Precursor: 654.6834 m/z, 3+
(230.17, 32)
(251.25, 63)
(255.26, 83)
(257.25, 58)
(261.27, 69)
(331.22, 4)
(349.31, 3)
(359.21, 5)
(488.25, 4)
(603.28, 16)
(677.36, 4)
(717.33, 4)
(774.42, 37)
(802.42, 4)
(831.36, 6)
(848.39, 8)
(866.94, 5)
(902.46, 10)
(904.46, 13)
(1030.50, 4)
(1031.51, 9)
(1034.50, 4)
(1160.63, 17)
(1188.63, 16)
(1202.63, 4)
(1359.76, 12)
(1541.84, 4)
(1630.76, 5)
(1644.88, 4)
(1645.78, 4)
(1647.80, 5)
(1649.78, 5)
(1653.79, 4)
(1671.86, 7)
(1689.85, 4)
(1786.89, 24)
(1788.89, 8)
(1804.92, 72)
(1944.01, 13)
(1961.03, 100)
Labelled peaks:
- 677.36: y4
- 774.42: y5
- 1359.76: y8
- 802.42: y10^2
- 359.21: b1
- 488.25: b2
- 603.28: b3
- 717.33: b4
- 831.36: b5
- 1188.63: b6
- 331.22: a1
- 1160.63: a6
- 230.17: tag ion
Top hit: (tmt)-EEDNNK(tmt)PGK(tmt)ED
Chance of being right: 90%
Competing matches: none close
Modifications: a TMT 6/10/11-plex tag on the N-terminus, a TMT 6/10/11-plex tag on K6 and a TMT 6/10/11-plex tag on K9
Chemical formula: C74[13C]12H139N18[15N]3O30
Error: -1.4 ppm
Cleavages seen: 7 of 10
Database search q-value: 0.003
Protein: Immunoglobulin G-binding protein A (spa, P38507)
Protein positions: 328-338
Protein's organism: Staphylococcus aureus
Neutral mass: 1961.028 Da
Order not shown by the fragments: G8-D11

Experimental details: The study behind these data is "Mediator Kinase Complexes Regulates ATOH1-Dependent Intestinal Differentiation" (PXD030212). Sample organism: Mus musculus. Sample conditions: material: small intestinal organoids. Proteins were proteolysed with trypsin. The peptides were measured on Orbitrap Exploris 480.